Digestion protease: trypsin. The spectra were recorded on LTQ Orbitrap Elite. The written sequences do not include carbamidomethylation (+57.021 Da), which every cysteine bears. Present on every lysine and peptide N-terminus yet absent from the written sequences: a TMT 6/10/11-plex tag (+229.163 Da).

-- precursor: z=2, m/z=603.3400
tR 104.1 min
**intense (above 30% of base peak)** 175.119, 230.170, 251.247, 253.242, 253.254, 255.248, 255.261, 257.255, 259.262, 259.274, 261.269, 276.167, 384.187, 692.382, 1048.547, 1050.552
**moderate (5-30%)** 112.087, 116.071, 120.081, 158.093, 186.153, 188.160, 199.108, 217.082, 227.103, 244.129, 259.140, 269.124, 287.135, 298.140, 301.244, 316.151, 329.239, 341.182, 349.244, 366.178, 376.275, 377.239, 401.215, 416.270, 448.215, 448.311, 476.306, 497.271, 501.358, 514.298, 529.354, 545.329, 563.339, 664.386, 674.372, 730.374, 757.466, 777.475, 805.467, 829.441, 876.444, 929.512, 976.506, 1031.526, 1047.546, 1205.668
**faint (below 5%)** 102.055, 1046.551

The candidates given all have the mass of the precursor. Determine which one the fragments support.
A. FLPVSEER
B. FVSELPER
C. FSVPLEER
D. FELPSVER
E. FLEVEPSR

Selected: B, FVSELPER. Matched b and y ions by option: 3 for A, 10 for B, 4 for C, 3 for D and 3 for E.

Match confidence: very strong, 99%
Ion assignments: 175.119 [y1], 401.215 [y3], 514.298 [y4], 730.374 [y6], 829.441 [y7], 377.239 [b1], 476.306 [b2], 563.339 [b3], 692.382 [b4], 805.467 [b5], 158.093 [y1-NH3], 287.135 [y2-NH3], 384.187 [y3-NH3], 497.271 [y4-NH3], 545.329 [b3-H2O], 674.372 [b4-H2O], 349.244 [a1], 448.311 [a2], 664.386 [a4], 777.475 [a5], 1205.668 [p], 298.140 [internal-VSE-H2O], 316.151 [internal-VSE], 102.055 [Imm-E], 112.087 [Imm-R-NH3], 120.081 [Imm-F], 230.170 [intact tag]